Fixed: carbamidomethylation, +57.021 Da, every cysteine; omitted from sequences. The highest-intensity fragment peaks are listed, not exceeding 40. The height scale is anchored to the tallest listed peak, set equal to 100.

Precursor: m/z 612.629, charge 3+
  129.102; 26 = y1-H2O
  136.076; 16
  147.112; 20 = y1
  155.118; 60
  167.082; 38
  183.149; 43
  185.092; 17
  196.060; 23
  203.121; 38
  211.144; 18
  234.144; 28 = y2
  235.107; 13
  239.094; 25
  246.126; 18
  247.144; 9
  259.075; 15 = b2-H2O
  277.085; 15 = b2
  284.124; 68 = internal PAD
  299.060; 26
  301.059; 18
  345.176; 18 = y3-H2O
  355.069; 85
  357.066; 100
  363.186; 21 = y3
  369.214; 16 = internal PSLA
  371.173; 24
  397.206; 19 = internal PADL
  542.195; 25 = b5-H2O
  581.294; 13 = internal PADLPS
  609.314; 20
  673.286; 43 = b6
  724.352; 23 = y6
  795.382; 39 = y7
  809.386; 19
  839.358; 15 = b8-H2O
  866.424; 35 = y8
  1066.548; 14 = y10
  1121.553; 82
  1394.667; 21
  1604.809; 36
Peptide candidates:
1) EM(ox)PADLPSLAADFVESK - 0.99
Mods: oxidation on M2; Molecular formula: C80H126N18O29S; Source protein: Albumin (ALB, P02768); Termini: one end was not made by the enzyme; Stretches of unproven order: E1-M2, P3-L6, S8-L9, D12-V14

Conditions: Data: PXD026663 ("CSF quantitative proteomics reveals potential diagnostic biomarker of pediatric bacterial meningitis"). Sample species: Homo sapiens. Recorded for this sample: material: cerebrospinal fluid. Cleaved with trypsin. The peptides were measured on Q Exactive. Peaks come from MaxQuant's processed lists, in which most multiply charged fragments are given as 1+.